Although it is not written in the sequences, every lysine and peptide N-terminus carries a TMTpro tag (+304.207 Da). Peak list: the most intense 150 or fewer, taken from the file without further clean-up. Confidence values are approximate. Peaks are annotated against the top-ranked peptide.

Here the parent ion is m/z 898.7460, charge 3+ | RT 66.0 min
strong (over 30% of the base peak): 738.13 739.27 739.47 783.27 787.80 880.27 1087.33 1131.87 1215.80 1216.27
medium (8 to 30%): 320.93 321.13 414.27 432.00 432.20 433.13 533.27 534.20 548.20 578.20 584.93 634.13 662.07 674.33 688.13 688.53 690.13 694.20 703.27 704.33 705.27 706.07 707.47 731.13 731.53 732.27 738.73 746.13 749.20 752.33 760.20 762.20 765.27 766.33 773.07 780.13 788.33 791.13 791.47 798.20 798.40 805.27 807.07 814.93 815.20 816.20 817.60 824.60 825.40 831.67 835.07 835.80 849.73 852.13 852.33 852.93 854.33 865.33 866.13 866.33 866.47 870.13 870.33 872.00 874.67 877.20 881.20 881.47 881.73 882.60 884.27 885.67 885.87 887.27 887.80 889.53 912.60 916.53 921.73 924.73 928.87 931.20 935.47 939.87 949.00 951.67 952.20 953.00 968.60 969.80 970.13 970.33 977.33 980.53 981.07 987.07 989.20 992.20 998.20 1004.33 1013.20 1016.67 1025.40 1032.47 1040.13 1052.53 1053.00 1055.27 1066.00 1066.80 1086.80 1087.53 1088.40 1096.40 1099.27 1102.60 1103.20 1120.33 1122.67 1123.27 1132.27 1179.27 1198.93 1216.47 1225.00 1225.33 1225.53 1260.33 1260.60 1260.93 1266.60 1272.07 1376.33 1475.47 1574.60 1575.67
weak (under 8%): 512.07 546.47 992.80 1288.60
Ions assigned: y3 = 432.20 | y4 = 533.27 | y6 = 791.47 | b4 = 731.53 | b10++ = 738.13 | b11 = 1574.60 | b11++ = 787.80 | b17++ = 1131.87 | b18++ = 1225.33 | b19++ = 1260.60 | b18-H2O++ = 1216.27 | b11 isotope = 1575.67
Best candidate: AEEPEEEEEVVEAEEETWAR
Confidence: 90%
Calculated monoisotopic mass: 2693.2153 Da
Error: +0.3 ppm
Bonds covered: 8 of 19
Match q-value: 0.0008
Neutral mass: 2693.216 Da

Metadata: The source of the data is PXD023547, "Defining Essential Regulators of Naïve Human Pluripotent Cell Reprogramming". Origin (species): Homo sapiens. Sample conditions: material: pluripotent stem cell chromatin; extract: anti-PCGF3+5 chromatin immunoprecipitation (RIME). Protease used: trypsin. Tandem mass spectra were obtained on Orbitrap Fusion Lumos by means of CID fragmentation. Expect fragment mass errors of up to 0.5 m/z.